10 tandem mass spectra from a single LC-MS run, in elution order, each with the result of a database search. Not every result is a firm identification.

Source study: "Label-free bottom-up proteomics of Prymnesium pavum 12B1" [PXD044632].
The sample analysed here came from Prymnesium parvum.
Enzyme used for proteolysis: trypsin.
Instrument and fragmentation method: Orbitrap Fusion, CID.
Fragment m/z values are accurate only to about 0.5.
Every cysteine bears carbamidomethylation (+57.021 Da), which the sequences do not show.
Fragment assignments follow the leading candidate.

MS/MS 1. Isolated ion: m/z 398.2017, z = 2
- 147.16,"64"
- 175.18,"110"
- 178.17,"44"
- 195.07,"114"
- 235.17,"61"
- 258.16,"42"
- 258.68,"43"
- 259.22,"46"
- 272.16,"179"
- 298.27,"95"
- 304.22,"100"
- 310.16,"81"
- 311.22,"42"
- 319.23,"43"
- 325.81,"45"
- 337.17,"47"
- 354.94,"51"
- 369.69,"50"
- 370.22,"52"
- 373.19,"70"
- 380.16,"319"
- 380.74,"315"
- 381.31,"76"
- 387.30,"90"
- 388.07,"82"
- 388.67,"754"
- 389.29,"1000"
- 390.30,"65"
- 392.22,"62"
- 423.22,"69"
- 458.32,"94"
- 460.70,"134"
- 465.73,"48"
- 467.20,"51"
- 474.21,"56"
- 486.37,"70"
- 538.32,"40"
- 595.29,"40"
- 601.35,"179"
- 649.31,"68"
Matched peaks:
147.16 y1
373.19 y3
486.37 y4
601.35 y5
369.69 y6^2
195.07 b2
310.16 b3
423.22 b4
649.31 b6
258.16 y2-18
259.22 y2-17
389.29 precursor-18^2
ID: GHDLPEK
Match probability: 0.90
Measured neutral mass: 794.389 Da

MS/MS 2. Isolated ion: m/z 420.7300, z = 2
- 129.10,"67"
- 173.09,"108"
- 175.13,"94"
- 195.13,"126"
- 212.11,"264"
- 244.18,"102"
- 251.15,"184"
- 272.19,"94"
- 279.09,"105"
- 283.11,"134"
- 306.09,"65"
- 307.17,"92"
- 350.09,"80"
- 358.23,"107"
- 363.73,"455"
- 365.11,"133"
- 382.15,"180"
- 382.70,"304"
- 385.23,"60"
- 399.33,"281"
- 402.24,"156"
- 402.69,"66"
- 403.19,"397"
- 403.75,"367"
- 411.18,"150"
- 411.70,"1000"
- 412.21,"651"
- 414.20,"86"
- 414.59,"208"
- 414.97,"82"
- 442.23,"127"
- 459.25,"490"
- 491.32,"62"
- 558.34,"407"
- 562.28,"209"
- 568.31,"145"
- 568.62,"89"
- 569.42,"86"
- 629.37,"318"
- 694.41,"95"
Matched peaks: -
ID: unassigned
Measured neutral mass: 839.445 Da

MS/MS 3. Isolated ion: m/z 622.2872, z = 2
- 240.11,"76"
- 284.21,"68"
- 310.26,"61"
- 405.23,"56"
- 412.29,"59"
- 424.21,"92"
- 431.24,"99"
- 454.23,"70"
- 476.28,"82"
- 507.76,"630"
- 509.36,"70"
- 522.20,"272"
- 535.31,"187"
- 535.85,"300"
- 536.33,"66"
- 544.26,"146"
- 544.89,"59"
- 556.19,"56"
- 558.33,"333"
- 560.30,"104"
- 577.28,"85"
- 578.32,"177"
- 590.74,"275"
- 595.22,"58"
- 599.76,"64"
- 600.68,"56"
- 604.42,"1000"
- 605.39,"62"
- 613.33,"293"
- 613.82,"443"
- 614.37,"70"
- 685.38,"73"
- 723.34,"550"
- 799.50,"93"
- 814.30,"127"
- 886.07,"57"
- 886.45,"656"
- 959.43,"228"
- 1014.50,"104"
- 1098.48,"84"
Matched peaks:
284.21 y2
454.23 y4
799.50 y7
959.43 y8
544.26 y9^2
535.31 y9-18^2
613.33 precursor-18^2
ID: GVQCSEEGLHK
Match probability: 0.90
Measured neutral mass: 1242.560 Da

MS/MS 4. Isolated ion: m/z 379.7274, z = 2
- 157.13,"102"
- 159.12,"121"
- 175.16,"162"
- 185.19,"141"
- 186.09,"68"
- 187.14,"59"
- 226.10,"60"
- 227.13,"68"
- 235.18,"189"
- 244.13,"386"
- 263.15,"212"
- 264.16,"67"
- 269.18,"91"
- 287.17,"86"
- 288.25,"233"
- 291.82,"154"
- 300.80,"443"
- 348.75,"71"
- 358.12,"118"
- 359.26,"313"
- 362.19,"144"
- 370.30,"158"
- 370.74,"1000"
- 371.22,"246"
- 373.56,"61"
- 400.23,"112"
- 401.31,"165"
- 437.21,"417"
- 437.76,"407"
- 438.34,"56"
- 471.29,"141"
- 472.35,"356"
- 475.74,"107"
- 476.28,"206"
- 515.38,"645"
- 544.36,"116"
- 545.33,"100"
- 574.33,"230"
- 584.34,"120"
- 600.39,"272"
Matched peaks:
175.16 y1
288.25 y2
401.31 y3
472.35 y4
600.39 y5
300.80 y5^2
159.12 b2
287.17 b3
358.12 b4
471.29 b5
584.34 b6
157.13 y1-18
269.18 b3-18
370.74 precursor-18^2
ID: GTQALIR
Match probability: 0.75
Competing matches: something else (confidence 0.25)
Measured neutral mass: 757.440 Da

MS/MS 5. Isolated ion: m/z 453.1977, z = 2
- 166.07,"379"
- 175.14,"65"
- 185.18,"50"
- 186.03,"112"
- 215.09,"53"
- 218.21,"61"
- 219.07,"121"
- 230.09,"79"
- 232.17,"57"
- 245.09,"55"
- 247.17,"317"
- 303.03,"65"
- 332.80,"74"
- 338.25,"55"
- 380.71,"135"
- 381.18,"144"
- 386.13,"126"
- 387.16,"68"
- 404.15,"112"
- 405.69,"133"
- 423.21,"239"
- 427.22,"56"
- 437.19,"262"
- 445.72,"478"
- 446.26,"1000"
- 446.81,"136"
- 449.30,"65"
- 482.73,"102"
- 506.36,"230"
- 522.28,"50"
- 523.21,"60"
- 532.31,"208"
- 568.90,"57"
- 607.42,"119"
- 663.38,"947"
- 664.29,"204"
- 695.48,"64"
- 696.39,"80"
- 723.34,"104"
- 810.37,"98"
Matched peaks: -
ID: none found
Measured neutral mass: 904.381 Da

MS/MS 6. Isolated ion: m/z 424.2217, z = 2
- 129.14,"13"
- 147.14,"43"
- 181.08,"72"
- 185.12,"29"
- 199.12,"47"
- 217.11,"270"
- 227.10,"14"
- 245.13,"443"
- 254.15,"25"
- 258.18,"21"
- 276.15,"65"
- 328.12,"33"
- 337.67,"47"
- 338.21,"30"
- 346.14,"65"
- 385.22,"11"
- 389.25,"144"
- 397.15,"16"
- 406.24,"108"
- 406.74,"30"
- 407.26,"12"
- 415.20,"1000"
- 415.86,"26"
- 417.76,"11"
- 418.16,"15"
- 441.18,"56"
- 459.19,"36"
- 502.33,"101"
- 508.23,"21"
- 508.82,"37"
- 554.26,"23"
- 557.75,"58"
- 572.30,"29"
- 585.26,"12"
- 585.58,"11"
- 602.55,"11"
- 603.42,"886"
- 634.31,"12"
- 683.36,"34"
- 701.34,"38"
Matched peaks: -
ID: none found
Measured neutral mass: 846.429 Da

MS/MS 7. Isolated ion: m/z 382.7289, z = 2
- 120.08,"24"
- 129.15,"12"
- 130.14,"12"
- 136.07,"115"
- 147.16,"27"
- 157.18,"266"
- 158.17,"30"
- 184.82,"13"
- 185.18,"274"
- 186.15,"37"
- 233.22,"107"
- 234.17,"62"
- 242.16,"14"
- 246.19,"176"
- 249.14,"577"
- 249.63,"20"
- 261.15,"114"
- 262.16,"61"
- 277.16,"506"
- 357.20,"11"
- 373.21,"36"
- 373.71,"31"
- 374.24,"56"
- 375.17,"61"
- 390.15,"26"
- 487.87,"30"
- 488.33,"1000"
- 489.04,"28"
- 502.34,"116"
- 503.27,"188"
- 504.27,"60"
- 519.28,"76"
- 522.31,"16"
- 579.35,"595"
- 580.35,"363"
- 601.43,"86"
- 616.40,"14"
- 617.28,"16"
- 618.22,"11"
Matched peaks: -
ID: unknown
Measured neutral mass: 763.443 Da

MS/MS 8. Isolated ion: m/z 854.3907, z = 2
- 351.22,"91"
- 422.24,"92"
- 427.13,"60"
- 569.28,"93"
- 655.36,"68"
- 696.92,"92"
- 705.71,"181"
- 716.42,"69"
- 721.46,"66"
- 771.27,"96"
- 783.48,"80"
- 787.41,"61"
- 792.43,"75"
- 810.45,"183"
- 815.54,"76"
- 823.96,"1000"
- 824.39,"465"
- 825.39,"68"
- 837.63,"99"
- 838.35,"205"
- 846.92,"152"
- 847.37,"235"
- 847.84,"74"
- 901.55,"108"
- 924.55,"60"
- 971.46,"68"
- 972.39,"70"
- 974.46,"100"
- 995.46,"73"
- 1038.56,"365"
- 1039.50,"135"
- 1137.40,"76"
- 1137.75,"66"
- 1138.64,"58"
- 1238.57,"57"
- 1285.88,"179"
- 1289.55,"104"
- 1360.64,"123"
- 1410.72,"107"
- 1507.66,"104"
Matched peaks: -
ID: unassigned
Measured neutral mass: 1706.767 Da

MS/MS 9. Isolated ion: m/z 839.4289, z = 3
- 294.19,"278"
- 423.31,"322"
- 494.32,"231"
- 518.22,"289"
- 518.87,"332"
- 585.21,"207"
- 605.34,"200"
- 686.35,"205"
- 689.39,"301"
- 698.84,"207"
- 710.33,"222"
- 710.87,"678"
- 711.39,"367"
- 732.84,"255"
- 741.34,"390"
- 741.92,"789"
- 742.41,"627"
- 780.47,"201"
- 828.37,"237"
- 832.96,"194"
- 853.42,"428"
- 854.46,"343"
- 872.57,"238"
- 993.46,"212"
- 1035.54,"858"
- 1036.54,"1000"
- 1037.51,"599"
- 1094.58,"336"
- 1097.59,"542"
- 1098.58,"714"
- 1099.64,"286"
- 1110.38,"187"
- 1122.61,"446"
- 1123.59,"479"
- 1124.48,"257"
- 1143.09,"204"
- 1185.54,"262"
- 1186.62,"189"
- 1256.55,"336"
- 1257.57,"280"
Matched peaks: -
ID: unidentified
Measured neutral mass: 2515.265 Da

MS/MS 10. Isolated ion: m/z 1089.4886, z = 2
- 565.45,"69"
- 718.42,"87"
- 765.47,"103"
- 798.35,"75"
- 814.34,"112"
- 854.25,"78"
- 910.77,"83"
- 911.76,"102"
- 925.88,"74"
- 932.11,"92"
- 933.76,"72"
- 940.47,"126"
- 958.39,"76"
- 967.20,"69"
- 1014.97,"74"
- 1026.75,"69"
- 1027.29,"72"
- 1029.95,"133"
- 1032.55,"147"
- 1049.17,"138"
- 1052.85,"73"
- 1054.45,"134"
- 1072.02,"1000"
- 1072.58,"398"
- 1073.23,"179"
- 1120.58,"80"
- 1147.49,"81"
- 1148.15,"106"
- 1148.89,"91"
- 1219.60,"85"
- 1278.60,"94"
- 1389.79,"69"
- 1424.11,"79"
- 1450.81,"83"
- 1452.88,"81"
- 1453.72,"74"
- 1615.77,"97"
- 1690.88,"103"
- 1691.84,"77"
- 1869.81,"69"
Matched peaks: -
ID: unknown
Measured neutral mass: 2176.963 Da